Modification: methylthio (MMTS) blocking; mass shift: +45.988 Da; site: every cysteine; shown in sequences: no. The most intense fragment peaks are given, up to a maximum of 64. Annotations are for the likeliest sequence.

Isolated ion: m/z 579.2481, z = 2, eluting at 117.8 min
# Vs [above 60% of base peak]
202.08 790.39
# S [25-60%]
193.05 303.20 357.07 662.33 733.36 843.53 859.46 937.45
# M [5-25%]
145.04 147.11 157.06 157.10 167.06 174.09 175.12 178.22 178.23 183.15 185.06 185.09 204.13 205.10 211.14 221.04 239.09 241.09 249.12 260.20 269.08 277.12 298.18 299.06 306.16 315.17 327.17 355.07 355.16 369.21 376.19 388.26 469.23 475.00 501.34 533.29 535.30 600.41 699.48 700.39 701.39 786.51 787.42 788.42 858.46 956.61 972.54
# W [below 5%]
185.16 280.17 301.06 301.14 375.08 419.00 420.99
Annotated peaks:
175.12: y1
306.16: y2
533.29: y4
662.33: y5
733.36: y6
790.39: y7
937.45: y8
469.23: y8(2+)
221.04: b2
193.05: a2
Call: ACFGAENLMR
Match probability: 99%
Mods: only the fixed ones
Matched intensity: 30%
Protein match: Guanine nucleotide-binding protein-like 3-like protein (Gnl3l, Q6PGG6)
Protein's organism: Mus musculus
Precursor neutral mass: 1156.482 Da

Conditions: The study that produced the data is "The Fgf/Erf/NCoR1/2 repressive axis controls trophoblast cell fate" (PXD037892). The sample was taken from Mus musculus. Sample conditions: strain: TSGFP trophoblast stem cell line; material: trophoblast stem cells; genotype: Tbl1x-3xFlag overexpression; treatment: PD0325901; dose: 3 µM; extract: anti-FLAG co-immunoprecipitation of nuclear extract, on-bead digest; method: Orbitrap Fusion Lumos. Protease used: trypsin. Ions fragmented via HCD.